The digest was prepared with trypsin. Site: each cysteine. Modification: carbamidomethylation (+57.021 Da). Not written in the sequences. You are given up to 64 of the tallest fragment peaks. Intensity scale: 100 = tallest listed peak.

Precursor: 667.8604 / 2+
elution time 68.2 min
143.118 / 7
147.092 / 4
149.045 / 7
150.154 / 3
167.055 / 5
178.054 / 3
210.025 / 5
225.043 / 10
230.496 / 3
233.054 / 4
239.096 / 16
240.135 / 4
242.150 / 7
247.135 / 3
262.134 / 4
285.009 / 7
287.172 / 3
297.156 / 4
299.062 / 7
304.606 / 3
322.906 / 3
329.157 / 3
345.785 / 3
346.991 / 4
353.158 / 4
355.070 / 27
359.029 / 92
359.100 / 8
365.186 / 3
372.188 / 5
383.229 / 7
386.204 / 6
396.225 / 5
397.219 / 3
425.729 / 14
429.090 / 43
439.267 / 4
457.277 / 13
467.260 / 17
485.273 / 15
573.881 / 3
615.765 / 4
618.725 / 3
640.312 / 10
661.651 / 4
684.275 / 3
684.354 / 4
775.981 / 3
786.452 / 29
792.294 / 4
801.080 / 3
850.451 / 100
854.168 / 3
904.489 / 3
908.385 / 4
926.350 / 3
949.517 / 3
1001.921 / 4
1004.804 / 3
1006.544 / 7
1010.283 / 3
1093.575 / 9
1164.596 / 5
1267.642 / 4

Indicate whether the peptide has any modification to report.
Yes, it carries oxidation on M12.

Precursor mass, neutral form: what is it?
1333.706 Da, the result of (m/z minus 1.00728) times 2.

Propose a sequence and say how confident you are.
- GLASGVPIGAFM(ox)AK (prob. 99%)

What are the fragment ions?
143.12 a2, 242.15 b3, 365.19 y3, 386.20 b5, 425.73 y8++, 457.28 a6, 467.26 b6-H2O, 485.27 b6, 640.31 y6, 786.45 y8-CH4SO, 850.45 y8, 949.52 y9, 1006.54 y10, 1093.58 y11

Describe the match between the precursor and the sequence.
The error is -0.1 ppm, given a calculated m/z of 667.8605.

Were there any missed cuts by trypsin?
None were missed.